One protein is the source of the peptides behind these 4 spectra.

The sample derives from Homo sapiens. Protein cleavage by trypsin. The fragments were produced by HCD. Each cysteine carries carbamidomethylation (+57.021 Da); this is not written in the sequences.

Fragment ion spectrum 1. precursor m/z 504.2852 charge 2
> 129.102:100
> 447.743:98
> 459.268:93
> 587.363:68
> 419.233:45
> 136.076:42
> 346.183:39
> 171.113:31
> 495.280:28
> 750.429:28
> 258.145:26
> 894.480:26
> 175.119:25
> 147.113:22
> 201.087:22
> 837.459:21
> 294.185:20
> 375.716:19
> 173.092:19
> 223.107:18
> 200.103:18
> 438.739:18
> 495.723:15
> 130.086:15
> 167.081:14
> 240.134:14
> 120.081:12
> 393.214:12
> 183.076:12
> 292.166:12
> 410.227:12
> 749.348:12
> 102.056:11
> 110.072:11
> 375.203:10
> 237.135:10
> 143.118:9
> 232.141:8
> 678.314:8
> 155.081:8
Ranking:
1) LGSYKINGR 99%
Marked peaks:
> 129.102:100 "?"
> 447.743:98 "y(8)++"
> 459.268:93 "y(4)"
> 587.363:68 "y(5)"
> 419.233:45 "y(7)++"
> 136.076:42 "immonium Y"
> 346.183:39 "y(3)"
> 171.113:31 "b(2)"
> 495.280:28 "prec-H2O++"
> 750.429:28 "y(6)"
> 258.145:26 "b(3)"
> 894.480:26 "y(8)"
> 175.119:25 "y(1)"
> 147.113:22 "?"
> 201.087:22 "?"
> 837.459:21 "y(7)"
> 294.185:20 "y(5)++"
> 375.716:19 "y(6)++"
> 173.092:19 "?"
> 223.107:18 "?"
> 200.103:18 "?"
> 438.739:18 "y(8)-H2O++"
> 495.723:15 "?"
> 130.086:15 "?"
> 167.081:14 "?"
> 240.134:14 "b(3)-H2O"
> 120.081:12 "?"
> 393.214:12 "?"
> 183.076:12 "?"
> 292.166:12 "int(YK)"
> 410.227:12 "y(7)-H2O++"
> 749.348:12 "?"
> 102.056:11 "?"
> 110.072:11 "?"
> 375.203:10 "?"
> 237.135:10 "?"
> 143.118:9 "a(2)"
> 232.141:8 "y(2)"
> 678.314:8 "?"
> 155.081:8 "?"

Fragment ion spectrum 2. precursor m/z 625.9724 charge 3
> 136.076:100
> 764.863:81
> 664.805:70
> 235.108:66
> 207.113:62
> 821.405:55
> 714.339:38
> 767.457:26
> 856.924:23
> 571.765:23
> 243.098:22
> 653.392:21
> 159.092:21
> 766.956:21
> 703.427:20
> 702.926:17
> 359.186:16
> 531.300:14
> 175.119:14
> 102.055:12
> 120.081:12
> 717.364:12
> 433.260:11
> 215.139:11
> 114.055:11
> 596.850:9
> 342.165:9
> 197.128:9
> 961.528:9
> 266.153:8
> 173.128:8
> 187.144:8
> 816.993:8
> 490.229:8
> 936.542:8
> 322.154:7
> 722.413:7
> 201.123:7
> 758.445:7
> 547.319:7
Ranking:
1) YAITVWYFDADERAR 99%
Marked peaks:
> 136.076:100 "immonium Y"
> 764.863:81 "y(12)++"
> 664.805:70 "y(10)++"
> 235.108:66 "b(2)"
> 207.113:62 "a(2)"
> 821.405:55 "y(13)++"
> 714.339:38 "y(11)++"
> 767.457:26 "?"
> 856.924:23 "y(14)++"
> 571.765:23 "y(9)++"
> 243.098:22 "?"
> 653.392:21 "?"
> 159.092:21 "immonium W"
> 766.956:21 "?"
> 703.427:20 "?"
> 702.926:17 "?"
> 359.186:16 "y(6)++"
> 531.300:14 "y(4)"
> 175.119:14 "y(1)"
> 102.055:12 "immonium E"
> 120.081:12 "immonium F"
> 717.364:12 "y(6)"
> 433.260:11 "?"
> 215.139:11 "int(IT)"
> 114.055:11 "?"
> 596.850:9 "?"
> 342.165:9 "?"
> 197.128:9 "int(IT-H2O)"
> 961.528:9 "?"
> 266.153:8 "y(4)++"
> 173.128:8 "int(TV-CO)"
> 187.144:8 "int(IT-CO)"
> 816.993:8 "?"
> 490.229:8 "y(8)++"
> 936.542:8 "?"
> 322.154:7 "?"
> 722.413:7 "?"
> 201.123:7 "int(TV)"
> 758.445:7 "?"
> 547.319:7 "?"

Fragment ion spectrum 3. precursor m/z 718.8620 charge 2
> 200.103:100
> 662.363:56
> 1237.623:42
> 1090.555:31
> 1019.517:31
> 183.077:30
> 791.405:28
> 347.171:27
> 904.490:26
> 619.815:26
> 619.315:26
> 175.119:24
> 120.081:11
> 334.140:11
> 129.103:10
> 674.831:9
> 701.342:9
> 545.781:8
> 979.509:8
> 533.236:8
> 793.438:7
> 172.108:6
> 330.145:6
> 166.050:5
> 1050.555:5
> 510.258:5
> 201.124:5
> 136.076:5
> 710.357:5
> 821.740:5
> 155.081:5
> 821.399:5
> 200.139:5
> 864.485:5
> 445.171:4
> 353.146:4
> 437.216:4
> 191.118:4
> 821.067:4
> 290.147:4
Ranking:
1) AQFADIEPKFDR 99%
Marked peaks:
> 200.103:100 "b(2)"
> 662.363:56 "y(5)"
> 1237.623:42 "y(10)"
> 1090.555:31 "y(9)"
> 1019.517:31 "y(8)"
> 183.077:30 "b(2)-NH3"
> 791.405:28 "y(6)"
> 347.171:27 "b(3)"
> 904.490:26 "y(7)"
> 619.815:26 "y(10)++ M+1"
> 619.315:26 "y(10)++"
> 175.119:24 "y(1)"
> 120.081:11 "immonium F"
> 334.140:11 "int(FAD)"
> 129.103:10 "?"
> 674.831:9 "y(11)-NH3++"
> 701.342:9 "?"
> 545.781:8 "y(9)++"
> 979.509:8 "?"
> 533.236:8 "b(5)"
> 793.438:7 "?"
> 172.108:6 "a(2)"
> 330.145:6 "b(3)-NH3"
> 166.050:5 "?"
> 1050.555:5 "?"
> 510.258:5 "y(8)++"
> 201.124:5 "?"
> 136.076:5 "?"
> 710.357:5 "prec-NH3++"
> 821.740:5 "?"
> 155.081:5 "?"
> 821.399:5 "?"
> 200.139:5 "?"
> 864.485:5 "?"
> 445.171:4 "?"
> 353.146:4 "?"
> 437.216:4 "y(3)"
> 191.118:4 "?"
> 821.067:4 "?"
> 290.147:4 "y(2)"

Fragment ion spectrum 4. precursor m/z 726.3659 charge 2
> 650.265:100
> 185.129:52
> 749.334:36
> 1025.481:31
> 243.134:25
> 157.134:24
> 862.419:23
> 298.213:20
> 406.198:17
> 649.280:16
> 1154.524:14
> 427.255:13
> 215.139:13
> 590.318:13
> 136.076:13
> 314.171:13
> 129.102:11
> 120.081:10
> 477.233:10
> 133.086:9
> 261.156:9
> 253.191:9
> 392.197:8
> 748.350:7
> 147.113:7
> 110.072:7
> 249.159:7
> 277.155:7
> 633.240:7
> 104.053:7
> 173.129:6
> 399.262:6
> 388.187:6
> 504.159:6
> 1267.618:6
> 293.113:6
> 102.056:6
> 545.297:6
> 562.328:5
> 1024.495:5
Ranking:
1) LALEYIVPCMN[Deamidated]K 99%
Marked peaks:
> 650.265:100 "y(5)"
> 185.129:52 "b(2)"
> 749.334:36 "y(6)"
> 1025.481:31 "y(8)"
> 243.134:25 "int(LE)"
> 157.134:24 "a(2)"
> 862.419:23 "y(7)"
> 298.213:20 "b(3)"
> 406.198:17 "int(LEY)"
> 649.280:16 "?"
> 1154.524:14 "y(9)"
> 427.255:13 "b(4)"
> 215.139:13 "int(LE-CO)"
> 590.318:13 "b(5)"
> 136.076:13 "immonium Y"
> 314.171:13 "int(ALE)"
> 129.102:11 "y(1)-H2O"
> 120.081:10 "?"
> 477.233:10 "int(ALEY)"
> 133.086:9 "?"
> 261.156:9 "?"
> 253.191:9 "?"
> 392.197:8 "?"
> 748.350:7 "?"
> 147.113:7 "y(1)"
> 110.072:7 "?"
> 249.159:7 "int(YI-CO)"
> 277.155:7 "int(YI)"
> 633.240:7 "y(5)-NH3"
> 104.053:7 "immonium M"
> 173.129:6 "?"
> 399.262:6 "a(4)"
> 388.187:6 "int(LEY-H2O)"
> 504.159:6 "int(PCMN[Deamidated])"
> 1267.618:6 "y(10)"
> 293.113:6 "int(EY)"
> 102.056:6 "immonium E"
> 545.297:6 "?"
> 562.328:5 "a(5)"
> 1024.495:5 "?"

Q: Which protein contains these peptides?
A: Egl nine homolog 1 (EGLN1, Q9GZT9).

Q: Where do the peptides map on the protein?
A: LALEYIVPCMNK (193-204), LGSYKINGR (287-295), AQFADIEPKFDR (351-362), YAITVWYFDADERAR (384-398).

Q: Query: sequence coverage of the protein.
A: Covered residues: 48/426 (11%).